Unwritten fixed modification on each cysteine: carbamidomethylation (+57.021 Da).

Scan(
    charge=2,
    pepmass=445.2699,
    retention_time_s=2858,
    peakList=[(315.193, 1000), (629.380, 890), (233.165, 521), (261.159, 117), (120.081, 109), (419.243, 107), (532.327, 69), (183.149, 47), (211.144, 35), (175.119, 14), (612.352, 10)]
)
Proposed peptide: FIPLMIR [98%]
Modified residues: none
Mass error: -0.3 ppm
Bond coverage: 4 of 6
Neutral mass: 888.525 Da
Stretches of unproven order: F1-I2, M5-I6
Annotated peaks: y5++ at 315.193, y5 at 629.380, a2 at 233.165, b2 at 261.159, imm. F at 120.081, y3 at 419.243, y4 at 532.327, int(IP-CO) at 183.149, int(IP) at 211.144, y1 at 175.119, y5-NH3 at 612.352

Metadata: Experimental condition: run type: standard. The spectra were recorded with HCD fragmentation. The sample consists of synthetic peptides.